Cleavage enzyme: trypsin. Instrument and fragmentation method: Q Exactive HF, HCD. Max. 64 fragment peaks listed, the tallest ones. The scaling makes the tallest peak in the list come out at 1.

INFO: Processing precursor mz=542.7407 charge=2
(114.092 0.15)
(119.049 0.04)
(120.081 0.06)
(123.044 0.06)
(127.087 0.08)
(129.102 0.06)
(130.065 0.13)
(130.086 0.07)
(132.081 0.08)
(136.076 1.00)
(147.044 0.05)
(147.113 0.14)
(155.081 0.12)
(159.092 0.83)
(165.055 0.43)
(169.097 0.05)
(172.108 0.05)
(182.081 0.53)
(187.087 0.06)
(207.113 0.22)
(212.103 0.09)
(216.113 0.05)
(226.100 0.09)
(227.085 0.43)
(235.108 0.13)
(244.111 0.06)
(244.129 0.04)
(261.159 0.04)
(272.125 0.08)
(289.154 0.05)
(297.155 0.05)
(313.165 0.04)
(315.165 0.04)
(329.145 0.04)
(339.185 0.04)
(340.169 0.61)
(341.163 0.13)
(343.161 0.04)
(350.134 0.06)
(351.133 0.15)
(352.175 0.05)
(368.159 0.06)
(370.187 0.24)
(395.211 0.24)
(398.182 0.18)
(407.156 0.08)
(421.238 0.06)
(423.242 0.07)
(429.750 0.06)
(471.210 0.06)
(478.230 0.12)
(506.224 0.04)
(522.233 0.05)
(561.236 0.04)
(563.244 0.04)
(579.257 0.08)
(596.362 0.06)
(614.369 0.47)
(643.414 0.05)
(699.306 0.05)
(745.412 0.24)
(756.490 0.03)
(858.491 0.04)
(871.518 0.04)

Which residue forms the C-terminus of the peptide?
Y (tyrosine).

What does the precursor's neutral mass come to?
Taking the proton mass 1.00728 off the m/z and then multiplying by 2 gives 1083.467 Da.

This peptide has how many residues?
Peptide length = 10 residues.

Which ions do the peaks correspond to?
| m/z | ion |
|---|---|
| 182.081 | y1 +Y |
| 368.159 | y2 +W |
| 522.233 | y4 +PG |
| 579.257 | y5 +G |
| 235.108 | b2 +YA |
| 350.134 | b3 +D |
| 407.156 | b4 +G |
| 506.224 | b5 +V |
| 563.244 | b6 +G |
| 699.306 | b8-H2O |
| 207.113 | a2 |
| 478.230 | a5 |
| 212.103 | internal-GPG |
| 272.125 | internal-DGV |
| 329.145 | internal-DGVG |
| 341.163 | internal-PGW |
| 343.161 | internal-ADGV |
| 398.182 | internal-GPGW |
| 136.076 | imm. Y |
| 159.092 | imm. W |

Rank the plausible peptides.
YADGVGPGWY (confidence 99%)

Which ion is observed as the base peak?
m/z 136.076 is assigned as imm. Y, that is, the immonium ion of tyrosine.

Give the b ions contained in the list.
b2, b3, b4, b5 and b6.